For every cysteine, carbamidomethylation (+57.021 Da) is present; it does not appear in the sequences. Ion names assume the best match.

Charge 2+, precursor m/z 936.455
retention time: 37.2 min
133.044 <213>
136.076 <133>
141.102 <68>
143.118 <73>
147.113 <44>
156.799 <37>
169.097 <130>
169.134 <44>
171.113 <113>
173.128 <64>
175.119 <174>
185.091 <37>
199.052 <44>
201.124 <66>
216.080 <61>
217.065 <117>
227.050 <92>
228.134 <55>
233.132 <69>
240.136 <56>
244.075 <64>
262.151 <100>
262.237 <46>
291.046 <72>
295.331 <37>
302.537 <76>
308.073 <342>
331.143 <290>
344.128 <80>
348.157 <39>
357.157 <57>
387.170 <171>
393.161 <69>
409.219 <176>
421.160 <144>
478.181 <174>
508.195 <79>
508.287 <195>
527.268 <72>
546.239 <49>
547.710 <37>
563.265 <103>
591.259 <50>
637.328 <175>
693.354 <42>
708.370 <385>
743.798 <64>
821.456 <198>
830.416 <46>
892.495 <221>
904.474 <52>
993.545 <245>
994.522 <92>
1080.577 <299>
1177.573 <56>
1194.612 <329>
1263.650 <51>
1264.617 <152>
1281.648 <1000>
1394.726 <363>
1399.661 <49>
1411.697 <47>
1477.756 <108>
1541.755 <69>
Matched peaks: 133.044 = imm. C(cam); 143.118 = a2; 171.113 = b2; 173.128 = internal IS-CO; 175.119 = y1; 201.124 = internal IS; 262.151 = y2; 308.073 = internal CM[+15.9949]; 331.143 = b3; 348.157 = internal M[+15.9949]IS; 409.219 = y3; 421.160 = internal CM[+15.9949]I; 478.181 = b4; 508.287 = y4; 527.268 = b5-CH4SO; 563.265 = a5; 591.259 = b5; 637.328 = y5; 708.370 = y6; 821.456 = y7; 892.495 = y8; 993.545 = y9; 1080.577 = y10; 1177.573 = y11-NH3; 1194.612 = y11; 1263.650 = y12-H2O; 1264.617 = y12-NH3; 1281.648 = y12; 1394.726 = y13; 1541.755 = y14
What it could be:
#1 AVCM[+15.9949]ISNSTAIAEVFSR (prob. 99%)
PTMs: oxidation on M4; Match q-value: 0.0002; From protein: Tubulin alpha chain (P10873); Location: 374-390

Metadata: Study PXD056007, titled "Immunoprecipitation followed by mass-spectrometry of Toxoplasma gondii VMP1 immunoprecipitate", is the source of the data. Source organism: Toxoplasma gondii RH. Digestion of the proteins employed trypsin. Tandem mass spectra were obtained on Q Exactive HF by means of HCD fragmentation.